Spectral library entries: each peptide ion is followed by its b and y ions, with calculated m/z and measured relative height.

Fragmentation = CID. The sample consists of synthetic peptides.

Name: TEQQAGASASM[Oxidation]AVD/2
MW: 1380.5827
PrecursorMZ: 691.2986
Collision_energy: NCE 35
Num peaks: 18
233.113 36 y(2)
304.150 71 y(3)
359.156 143 b(3)
451.186 143 y(4)
487.215 357 b(4)
538.218 678 y(5)
558.252 999 b(5)
609.255 392 y(6)
615.273 642 b(6)
767.324 178 y(8)
773.342 357 b(8)
824.345 928 y(9)
844.380 642 b(9)
895.383 392 y(10)
931.412 214 b(10)
1023.441 143 y(11)
1078.447 178 b(11)
1149.484 571 b(12)

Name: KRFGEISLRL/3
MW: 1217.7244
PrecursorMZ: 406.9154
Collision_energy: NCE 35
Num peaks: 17
132.102 30 y(1)
201.147 20 y(3)(2+)
245.150 130 b(4)(2+)
285.203 10 b(2)
288.203 100 y(2)
301.205 450 y(5)(2+)
309.672 60 b(5)(2+)
366.214 190 b(6)(2+)
401.287 549 y(3)
467.771 20 y(8)(2+)
488.319 999 y(4)
489.293 240 b(4)
544.322 100 b(9)(2+)
545.822 110 y(9)(2+)
601.403 549 y(5)
618.336 50 b(5)
731.420 10 b(6)

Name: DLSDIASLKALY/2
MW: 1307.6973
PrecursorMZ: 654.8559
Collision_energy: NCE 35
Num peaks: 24
229.118 40 b(2)
295.165 140 y(2)
316.150 30 b(3)
366.202 80 y(3)
431.177 90 b(4)
472.258 20 b(9)(2+)
494.297 370 y(4)
507.777 180 b(10)(2+)
540.800 80 y(10)(2+)
544.261 240 b(5)
564.319 719 b(11)(2+)
597.342 40 y(11)(2+)
607.381 130 y(5)
615.298 200 b(6)
694.413 290 y(6)
702.330 80 b(7)
765.451 470 y(7)
815.415 270 b(8)
878.535 60 y(8)
943.509 140 b(9)
993.562 40 y(9)
1014.547 599 b(10)
1080.594 80 y(10)
1127.631 999 b(11)